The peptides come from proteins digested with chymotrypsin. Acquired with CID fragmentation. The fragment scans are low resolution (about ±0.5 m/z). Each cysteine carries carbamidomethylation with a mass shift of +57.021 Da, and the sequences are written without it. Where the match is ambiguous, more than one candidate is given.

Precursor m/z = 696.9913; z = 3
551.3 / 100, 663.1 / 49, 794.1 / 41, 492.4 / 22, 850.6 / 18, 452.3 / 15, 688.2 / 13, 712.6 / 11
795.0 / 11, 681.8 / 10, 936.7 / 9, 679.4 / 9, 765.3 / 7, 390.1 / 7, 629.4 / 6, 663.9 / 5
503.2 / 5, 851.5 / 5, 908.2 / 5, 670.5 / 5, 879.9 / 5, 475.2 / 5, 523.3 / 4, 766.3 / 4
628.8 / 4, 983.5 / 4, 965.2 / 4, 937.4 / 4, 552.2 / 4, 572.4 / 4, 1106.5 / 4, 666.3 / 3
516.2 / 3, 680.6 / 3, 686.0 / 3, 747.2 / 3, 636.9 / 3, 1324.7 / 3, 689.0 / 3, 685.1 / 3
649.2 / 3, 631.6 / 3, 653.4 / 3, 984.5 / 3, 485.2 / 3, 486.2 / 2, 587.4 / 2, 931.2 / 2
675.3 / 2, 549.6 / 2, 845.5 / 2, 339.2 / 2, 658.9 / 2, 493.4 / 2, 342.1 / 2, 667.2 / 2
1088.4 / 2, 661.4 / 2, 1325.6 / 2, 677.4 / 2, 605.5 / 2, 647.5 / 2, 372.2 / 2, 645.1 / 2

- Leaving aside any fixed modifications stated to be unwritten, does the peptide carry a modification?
  None.

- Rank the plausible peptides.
  CGGDIYVPEDPKLKDGYY (confidence 0.99)

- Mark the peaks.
  983.5 = y8, 492.4 = y8(2+), 1324.7 = y11, 663.1 = y11(2+), 712.6 = y12(2+), 794.1 = y13(2+), 850.6 = y14(2+), 908.2 = y15(2+), 936.7 = y16(2+), 965.2 = y17(2+), 390.1 = b4, 503.2 = b5, 765.3 = b7, 1106.5 = b10, 372.2 = b4-H2O, 485.2 = b5-H2O, 766.3 = b7 13C, 984.5 = y8 13C, 1325.6 = y11 13C

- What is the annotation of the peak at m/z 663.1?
  m/z: 663.1 | Ion: y11(2+) | Description: the last 11 residues (PEDPKLKDGYY), charge 2+

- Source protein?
  4-trimethylaminobutyraldehyde dehydrogenase (ALDH9A1, P49189), residues 355 to 372.

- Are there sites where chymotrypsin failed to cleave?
  3, located after Y6, L13 and Y17.